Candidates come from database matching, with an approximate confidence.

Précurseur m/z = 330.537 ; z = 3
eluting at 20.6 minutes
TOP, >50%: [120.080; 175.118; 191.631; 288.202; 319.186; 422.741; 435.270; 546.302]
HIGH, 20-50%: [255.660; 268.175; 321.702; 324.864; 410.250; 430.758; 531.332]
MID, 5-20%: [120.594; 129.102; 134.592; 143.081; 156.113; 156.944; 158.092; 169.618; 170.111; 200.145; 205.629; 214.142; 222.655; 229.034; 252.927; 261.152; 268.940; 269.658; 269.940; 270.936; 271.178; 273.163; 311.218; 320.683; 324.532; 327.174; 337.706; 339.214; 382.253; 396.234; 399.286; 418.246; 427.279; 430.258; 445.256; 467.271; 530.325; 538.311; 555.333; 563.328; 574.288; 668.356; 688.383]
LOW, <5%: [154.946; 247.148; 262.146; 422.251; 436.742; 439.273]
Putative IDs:
1. KRAAQFLR (firm, 99%)
PTMs: none | Calculated mass: 988.5930 Da | Bond coverage: 4 of 7 | Neutral mass: 988.589 Da | Residues whose order the peaks leave open: K1-A4
Ion assignments:
435.270	y3
288.202	y2
546.302	y4-NH3
175.118	y1
422.741	y7-NH3 2+
120.080	imm F
410.250	b4-NH3
268.175	b2-NH3
324.864	p-NH3 3+
427.279	b4
538.311	b5-NH3
563.328	y4
269.658	b5-NH3 2+
170.111	b3-NH3 2+
324.532	p-H2O 3+
205.629	b4-NH3 2+
214.142	b4 2+
134.592	b2-NH3 2+
418.246	y3-NH3
339.214	b3-NH3
271.178	y2-NH3
158.092	y1-NH3
555.333	b5
169.618	b3-H2O 2+
143.081	internal-AA

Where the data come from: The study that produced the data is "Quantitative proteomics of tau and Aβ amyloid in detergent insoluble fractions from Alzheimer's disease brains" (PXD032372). The sample comes from Homo sapiens. Conditions of this sample: material: frontal cortex; clinical group: Alzheimer's disease. Protease for the digest: Lys-N. Fragment spectra were generated by HCD and measured on Orbitrap Eclipse.